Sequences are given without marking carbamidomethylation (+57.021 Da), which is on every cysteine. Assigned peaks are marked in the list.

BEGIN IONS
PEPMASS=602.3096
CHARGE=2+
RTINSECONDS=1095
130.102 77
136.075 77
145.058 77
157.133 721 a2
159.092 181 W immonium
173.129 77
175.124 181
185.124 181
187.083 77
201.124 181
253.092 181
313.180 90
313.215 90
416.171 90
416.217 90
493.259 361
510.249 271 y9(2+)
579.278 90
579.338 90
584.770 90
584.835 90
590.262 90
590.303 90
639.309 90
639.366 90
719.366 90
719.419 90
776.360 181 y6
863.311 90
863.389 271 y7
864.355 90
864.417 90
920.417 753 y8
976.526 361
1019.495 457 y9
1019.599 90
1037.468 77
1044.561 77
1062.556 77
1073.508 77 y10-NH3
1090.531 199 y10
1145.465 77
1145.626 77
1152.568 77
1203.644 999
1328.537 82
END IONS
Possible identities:
1) IAVGSWDNSVR	0.99
Modifications: none | Calculated monoisotopic mass: 1202.6044 Da | Error: +0.2 ppm | Matched intensity: 38% | Bond coverage: 5 of 10 | Residues whose order the peaks leave open: W6-R11

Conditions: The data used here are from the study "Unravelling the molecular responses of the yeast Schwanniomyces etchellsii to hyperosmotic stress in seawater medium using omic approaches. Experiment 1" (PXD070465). Schwanniomyces etchellsii was grown in freshwater-based (YPD) or seawater-based (SW-YPD) medium and sampled at different growth stages. Proteomes were compared to find molecular features behind its halotolerance. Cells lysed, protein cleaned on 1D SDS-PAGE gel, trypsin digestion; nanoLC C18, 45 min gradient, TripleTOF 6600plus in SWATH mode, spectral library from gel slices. Sample conditions: organism: Schwanniomyces etchellsii; strain: CECT 11406; material: yeast cells. Proteolytic enzyme: trypsin. For these measurements the instrument was TripleTOF 6600+.